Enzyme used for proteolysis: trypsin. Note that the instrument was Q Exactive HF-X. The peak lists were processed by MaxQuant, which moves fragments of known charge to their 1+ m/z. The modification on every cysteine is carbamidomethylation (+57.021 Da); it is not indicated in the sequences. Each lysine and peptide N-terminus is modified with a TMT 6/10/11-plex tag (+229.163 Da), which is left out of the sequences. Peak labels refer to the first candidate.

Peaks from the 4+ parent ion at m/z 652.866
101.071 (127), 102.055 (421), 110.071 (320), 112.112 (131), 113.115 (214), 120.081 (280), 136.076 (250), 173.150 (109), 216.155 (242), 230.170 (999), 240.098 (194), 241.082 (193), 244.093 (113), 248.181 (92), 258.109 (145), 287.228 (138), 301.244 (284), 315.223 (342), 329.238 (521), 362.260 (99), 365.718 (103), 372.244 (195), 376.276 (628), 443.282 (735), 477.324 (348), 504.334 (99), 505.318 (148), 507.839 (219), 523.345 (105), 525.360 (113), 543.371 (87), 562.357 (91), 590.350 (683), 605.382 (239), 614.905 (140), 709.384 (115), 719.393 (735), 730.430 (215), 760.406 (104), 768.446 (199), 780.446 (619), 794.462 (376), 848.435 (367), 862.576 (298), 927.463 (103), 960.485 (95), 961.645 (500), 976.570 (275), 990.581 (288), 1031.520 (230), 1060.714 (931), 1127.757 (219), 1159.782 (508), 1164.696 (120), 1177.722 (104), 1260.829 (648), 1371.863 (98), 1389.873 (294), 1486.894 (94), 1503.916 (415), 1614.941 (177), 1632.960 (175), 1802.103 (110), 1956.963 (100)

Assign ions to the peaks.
[(376.276, "y1 +K"), (505.318, "y2 +E"), (862.576, "y3 +K"), (961.645, "y4 +V"), (1060.714, "y5 +V"), (1159.782, "y6 +V"), (1260.829, "y7 +T"), (1389.873, "y8 +E"), (1503.916, "y9 +N"), (1632.960, "y10 +E"), (372.244, "b2 +AA"), (443.282, "b3 +A"), (590.350, "b4 +F"), (719.393, "b5 +E"), (848.435, "b6 +E"), (1371.863, "y8-H2O"), (1486.894, "y9-NH3"), (1614.941, "y10-H2O"), (562.357, "a4"), (240.098, "int. EQ-H2O"), (244.093, "int. EN"), (258.109, "int. EQ"), (101.071, "immonium Q"), (102.055, "immonium E"), (120.081, "immonium F"), (230.170, "tag ion")]

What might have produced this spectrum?
AAAFEEQENETVVVKEK (secure)

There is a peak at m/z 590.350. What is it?
The ion b4 accounts for m/z 590.350: the first 4 residues (AAAF), charge 1+.

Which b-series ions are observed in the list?
b2, b3, b4, b5 and b6.

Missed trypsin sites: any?
Missed cleavage count: 1; located after K15.